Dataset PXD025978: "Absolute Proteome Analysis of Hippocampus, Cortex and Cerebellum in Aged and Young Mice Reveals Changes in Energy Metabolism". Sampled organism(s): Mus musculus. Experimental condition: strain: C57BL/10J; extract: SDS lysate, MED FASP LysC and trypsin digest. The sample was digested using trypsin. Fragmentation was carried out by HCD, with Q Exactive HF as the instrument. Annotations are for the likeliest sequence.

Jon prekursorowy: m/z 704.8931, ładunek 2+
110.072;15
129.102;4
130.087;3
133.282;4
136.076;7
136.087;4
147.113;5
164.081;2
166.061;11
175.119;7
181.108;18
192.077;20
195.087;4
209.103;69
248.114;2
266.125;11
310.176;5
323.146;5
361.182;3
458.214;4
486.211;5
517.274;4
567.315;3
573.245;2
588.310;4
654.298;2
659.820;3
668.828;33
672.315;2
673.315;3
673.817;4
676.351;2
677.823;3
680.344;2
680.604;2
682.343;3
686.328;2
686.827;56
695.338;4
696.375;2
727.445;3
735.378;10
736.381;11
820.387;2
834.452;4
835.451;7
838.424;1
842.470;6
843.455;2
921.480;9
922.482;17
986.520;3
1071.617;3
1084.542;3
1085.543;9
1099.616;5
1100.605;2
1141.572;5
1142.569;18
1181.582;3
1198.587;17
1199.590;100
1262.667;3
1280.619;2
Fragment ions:
y1-H2O 129.102
y1-NH3 130.087
Imm-Y 136.076
y1 147.113
y2 310.176
y5 567.315
y6 682.343
prec-NH3²⁺ 696.375
b7 727.445
y8 838.424
b8 842.470
b10 986.520
a11 1071.617
b11 1099.616
b12 1262.667
First choice: LRTTVGVDGSLYK
Probability: 90%
Lower-ranked matches: none found
Modifications: none | Theoretical neutral mass: 1407.7722 Da | Protein match: Hexokinase-1 (Hk1, P17710) | Protein positions: 462-474 | Organism: Mus musculus | Measured neutral mass: 1407.772 Da | Stretches of unproven order: L1-V5, G6-V7, G9-S10